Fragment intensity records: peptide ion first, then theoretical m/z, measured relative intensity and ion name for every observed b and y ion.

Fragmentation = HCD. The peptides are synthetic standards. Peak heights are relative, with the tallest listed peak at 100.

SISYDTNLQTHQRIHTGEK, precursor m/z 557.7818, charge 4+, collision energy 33
147.113 10 y(1)
201.123 33 b(2)
276.155 1 y(2)
288.155 5 b(3)
333.177 7 y(3)
434.225 14 y(4)
484.767 4 y(8)++
521.278 2 y(13)+++
553.297 10 y(9)++
554.961 6 y(14)+++
571.283 8 y(5)
593.303 8 y(15)+++
603.821 20 y(10)++
647.657 7 y(16)+++
667.850 30 y(11)++
676.668 9 y(17)+++
684.367 3 y(6)
714.363 3 y(18)+++
724.392 29 y(12)++
781.413 29 y(13)++
831.937 51 y(14)++
840.469 3 y(7)
889.451 100 y(15)++
968.527 4 y(8)
970.982 4 y(16)++
1105.586 3 y(9)
1206.634 3 y(10)
1334.692 2 y(11)

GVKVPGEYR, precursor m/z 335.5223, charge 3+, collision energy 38
157.097 10 b(2)
175.119 65 y(1)
285.192 11 b(3)
311.153 10 y(5)++
338.182 100 y(2)
384.261 60 b(4)
467.225 17 y(3)
524.246 71 y(4)
621.299 78 y(5)
720.367 5 y(6)

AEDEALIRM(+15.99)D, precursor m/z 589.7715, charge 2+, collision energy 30
201.087 86 b(2)
281.080 15 y(2)
316.114 100 b(3)
437.181 79 y(3)
445.157 19 b(4)
516.194 13 b(5)
550.265 72 y(4)
629.278 15 b(6)
663.349 66 y(5)
734.387 63 y(6)
863.429 29 y(7)
898.463 12 b(8)
978.456 81 y(8)

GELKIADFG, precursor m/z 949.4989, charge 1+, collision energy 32
187.071 19 b(2)
300.155 46 b(3)
428.250 42 b(4)
541.334 100 b(5)
612.372 43 b(6)
650.351 20 y(6)
727.398 29 b(7)
763.435 10 y(7)
874.467 15 b(8)

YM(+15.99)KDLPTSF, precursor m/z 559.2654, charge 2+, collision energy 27
166.086 75 y(1)
253.118 100 y(2)
311.106 22 b(2)
354.166 8 y(3)
382.686 5 b(6)++
433.210 21 b(7)++
451.219 58 y(4)
476.726 14 b(8)++
554.228 15 b(4)
564.303 4 y(5)
667.312 59 b(5)
764.365 8 b(6)
807.425 38 y(7)
865.412 39 b(7)
952.444 19 b(8)
954.460 16 y(8)

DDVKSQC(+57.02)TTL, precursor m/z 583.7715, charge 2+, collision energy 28
132.102 47 y(1)
231.061 53 b(2)
233.150 100 y(2)
330.130 26 b(3)
334.197 7 y(3)
337.161 10 b(6)++
417.177 13 b(7)++
494.228 16 y(4)
545.257 9 b(5)
673.315 33 b(6)
833.346 27 b(7)
837.413 40 y(7)
934.393 29 b(8)
936.482 16 y(8)
1035.441 14 b(9)

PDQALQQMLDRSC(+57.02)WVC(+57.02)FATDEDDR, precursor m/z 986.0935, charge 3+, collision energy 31
175.119 67 y(1)
213.087 50 b(2)
290.146 100 y(2)
341.146 91 b(3)
405.173 15 y(3)
412.183 63 b(4)
525.267 18 b(5)
534.215 45 y(4)
648.822 5 b(11)++
649.242 7 y(5)
653.325 13 b(6)
750.290 15 y(6)
781.384 8 b(7)
821.327 28 y(7)
908.872 11 y(14)++
968.396 25 y(8)
1022.928 7 y(16)++
1128.426 37 y(9)
1216.507 6 y(19)++
1227.495 13 y(10)
1308.567 6 y(21)++

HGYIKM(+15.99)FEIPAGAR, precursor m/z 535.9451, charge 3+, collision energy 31
175.119 5 y(1)
195.088 10 b(2)
236.137 18 y(5)++
303.178 3 y(3)
358.151 8 b(3)
373.686 3 b(6)++
374.215 7 y(4)
447.221 4 b(7)++
471.267 100 y(5)
511.742 12 b(8)++
568.284 9 b(9)++
584.352 17 y(6)
599.330 10 b(5)
713.394 13 y(7)
734.884 4 y(13)++
746.365 1 b(6)
860.462 18 y(8)
1007.498 3 y(9)
1022.476 3 b(8)
1135.560 3 b(9)